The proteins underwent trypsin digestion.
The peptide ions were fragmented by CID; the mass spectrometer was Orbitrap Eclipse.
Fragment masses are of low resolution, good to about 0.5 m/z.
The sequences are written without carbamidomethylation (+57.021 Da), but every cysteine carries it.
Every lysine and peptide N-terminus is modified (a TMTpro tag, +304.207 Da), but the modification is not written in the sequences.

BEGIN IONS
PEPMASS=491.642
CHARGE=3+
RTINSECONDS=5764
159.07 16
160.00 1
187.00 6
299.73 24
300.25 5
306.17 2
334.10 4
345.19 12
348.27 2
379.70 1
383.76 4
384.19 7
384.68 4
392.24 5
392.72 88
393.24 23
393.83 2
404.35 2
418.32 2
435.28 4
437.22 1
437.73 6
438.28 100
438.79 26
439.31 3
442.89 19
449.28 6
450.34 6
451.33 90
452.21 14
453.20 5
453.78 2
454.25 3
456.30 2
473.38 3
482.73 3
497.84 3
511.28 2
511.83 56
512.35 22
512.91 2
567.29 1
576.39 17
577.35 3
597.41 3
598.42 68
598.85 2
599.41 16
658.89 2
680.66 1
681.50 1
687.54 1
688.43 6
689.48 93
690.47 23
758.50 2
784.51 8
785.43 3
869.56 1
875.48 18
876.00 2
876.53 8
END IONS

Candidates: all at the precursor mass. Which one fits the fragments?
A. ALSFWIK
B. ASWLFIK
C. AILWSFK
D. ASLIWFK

Choice D, ASLIWFK. Matched b and y ions by option: 3 for A, 1 for B, 4 for C and 9 for D.

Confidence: 99%
Explained peaks:
| m/z | ion |
|---|---|
| 451.33 | y1 |
| 598.42 | y2 |
| 299.73 | y2(2+) |
| 784.51 | y3 |
| 392.72 | y3(2+) |
| 449.28 | y4(2+) |
| 576.39 | b3 |
| 689.48 | b4 |
| 345.19 | b4(2+) |
| 875.48 | b5 |
| 438.28 | b5(2+) |
| 511.83 | b6(2+) |
| 435.28 | a2 |
| 159.07 | imm. W |
| 452.21 | y1 isotope |
| 577.35 | b3 isotope |
| 690.47 | b4 isotope |
| 785.43 | y3 isotope |